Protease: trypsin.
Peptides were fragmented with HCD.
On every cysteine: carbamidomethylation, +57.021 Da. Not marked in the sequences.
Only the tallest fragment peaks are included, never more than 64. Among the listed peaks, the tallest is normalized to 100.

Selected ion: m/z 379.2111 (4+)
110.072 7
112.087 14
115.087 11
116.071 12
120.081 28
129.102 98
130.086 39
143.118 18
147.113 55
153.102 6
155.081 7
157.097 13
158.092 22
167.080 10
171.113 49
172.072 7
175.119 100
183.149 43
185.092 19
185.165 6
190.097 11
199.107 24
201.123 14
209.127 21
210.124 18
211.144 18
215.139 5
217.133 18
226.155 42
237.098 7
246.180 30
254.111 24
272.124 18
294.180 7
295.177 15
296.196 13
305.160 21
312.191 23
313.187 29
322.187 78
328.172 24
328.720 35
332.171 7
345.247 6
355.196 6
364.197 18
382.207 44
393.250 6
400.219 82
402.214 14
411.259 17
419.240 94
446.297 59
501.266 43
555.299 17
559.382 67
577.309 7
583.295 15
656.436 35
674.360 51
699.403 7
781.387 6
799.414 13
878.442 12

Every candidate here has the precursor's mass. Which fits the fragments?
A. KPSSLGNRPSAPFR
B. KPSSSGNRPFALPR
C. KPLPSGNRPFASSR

Best fit: A

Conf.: very strong, 99%
Assignments:
112.09	imm R-NH3
120.08	imm F
143.12	int LG-CO
157.10	b3++
158.09	y1-NH3
167.08	int PS-H2O
171.11	int LG
172.07	int GN
175.12	y1
185.09	int PS
201.12	int SL
209.13	b2-NH3
210.12	y3++
226.16	b2
254.11	int PSS-H2O
272.12	int PSS
295.18	b3-H2O
305.16	y2-NH3
313.19	b3
322.19	y2
328.17	int GNR
382.21	b4-H2O
400.22	b4
402.21	y3-NH3
419.24	y3
501.27	y9++
577.31	y5
674.36	y6